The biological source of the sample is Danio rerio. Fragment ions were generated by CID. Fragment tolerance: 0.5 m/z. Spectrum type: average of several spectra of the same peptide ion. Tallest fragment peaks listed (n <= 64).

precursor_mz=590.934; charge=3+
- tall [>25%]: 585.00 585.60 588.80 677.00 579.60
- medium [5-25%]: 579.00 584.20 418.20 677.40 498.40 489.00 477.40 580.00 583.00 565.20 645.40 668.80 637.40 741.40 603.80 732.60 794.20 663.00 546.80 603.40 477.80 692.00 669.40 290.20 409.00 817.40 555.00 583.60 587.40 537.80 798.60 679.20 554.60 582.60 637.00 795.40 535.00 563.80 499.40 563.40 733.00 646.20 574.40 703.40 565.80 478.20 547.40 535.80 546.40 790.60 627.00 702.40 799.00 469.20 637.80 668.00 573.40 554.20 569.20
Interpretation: RLEVFGDC[+57.0215]DNFQDR
Conf.: confident, 99%
Modifications: carbamidomethylation on C8 | Monoisotopic mass: 1769.7791 Da | Protein match: Gamma-crystallin N-A (crygna, Q5XTN8) | Organism: Danio rerio | Order not fixed by the main ion series: R1-V4, D13-R14
Ions assigned: 290.20: y2 | 418.20: y3 | 477.80: y7++ | 498.40: b4 | 546.80: b9++ | 563.80: y9++ | 565.20: y4 | 585.00: precursor-H2O+++ | 603.80: b10++ | 637.40: y10++ | 645.40: b5 | 677.40: b11++ | 679.20: y5 | 702.40: b6 | 741.40: b12++ | 794.20: y6 | 799.00: b13++ or y13-H2O++ | 817.40: b7